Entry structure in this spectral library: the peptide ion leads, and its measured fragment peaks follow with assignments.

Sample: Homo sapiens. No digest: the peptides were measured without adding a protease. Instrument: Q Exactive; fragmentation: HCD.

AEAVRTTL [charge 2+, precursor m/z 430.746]
60.045	13	?
70.066	10	?
72.081	26	immonium V
73.379	3	?
74.061	15	immonium T
84.045	10	immonium E-H2O
84.081	28	?
86.097	86	immonium L/I
87.056	3	?
90.056	3	?
98.985	3	?
101.071	5	?
102.055	26	immonium E
104.071	11	?
110.072	12	?
120.066	3	?
120.081	5	?
122.081	7	?
126.055	5	?
129.102	40	?
132.066	4	?
132.102	28	y1+
136.076	8	?
141.066	2	?
143.118	3	?
154.050	7	?
155.081	17	?
159.076	3	?
171.076	9	?
173.092	83	a2+
187.071	3	?
189.087	26	?
191.103	3	?
197.128	4	?
199.181	9	?
200.139	3	?
201.087	61	b2+
201.123	3	?
215.139	4	y2-H2O+
217.082	19	?
227.175	4	?
233.149	4	y2+
240.134	3	?
243.133	5	?
260.197	9	?
272.124	9	b3+
354.138	3	?
421.245	3	?
422.206	4	?
422.700	4	?
423.738	5	?
480.280	9	?
490.299	13	y4+
529.312	4	?
536.824	9	?
563.787	3	?
589.367	19	y5+
592.794	3	?
640.342	5	?
660.404	100	y6+
729.385	4	b7+
771.440	4	y7-H2O+
789.444	6	y7+
846.467	5	?
Chance of being right: 99%

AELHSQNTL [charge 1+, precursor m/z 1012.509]
86.097	3	immonium L/I
97.072	6	?
110.072	51	immonium H
110.079	4	?
112.494	7	?
112.503	12	?
147.102	9	?
164.082	3	?
171.102	4	?
216.099	5	int. SQ
223.155	5	int. LH-CO
225.098	10	int. HS
251.150	5	int. LH
338.183	5	int. LHS
408.189	3	?
423.235	40	a4+
431.191	5	int. SQNT
440.212	3	?
451.230	100	b4+
466.240	3	int. LHSQ
475.252	3	y4+
493.238	4	?
495.222	14	?
510.270	10	a5+
520.254	12	b5-H2O+
527.790	3	?
538.261	59	b5+
545.261	4	y5-NH3+
555.288	11	?
562.284	10	y5+
568.254	3	?
594.290	11	?
635.129	3	?
638.324	3	a6+
648.307	29	b6-H2O+
649.323	4	?
663.321	4	?
665.330	10	?
666.320	47	b6+
681.335	15	y6-H2O+
682.322	12	y6-NH3+
699.342	52	y6+
710.321	3	?
780.364	52	b7+
794.414	3	y7-H2O+
795.409	6	?
812.264	4	?
812.424	43	y7+
813.440	3	?
837.400	11	?
853.420	3	a8+
863.408	25	b8-H2O+
864.390	13	b8-NH3+
881.411	42	b8+
894.429	5	?
899.430	4	?
951.455	4	?
976.485	5	?
977.476	21	?
994.500	58	prec-H2O+
995.483	60	prec-NH3+
999.589	5	?
1007.481	5	?
1033.486	13	?
Chance of being right: 99%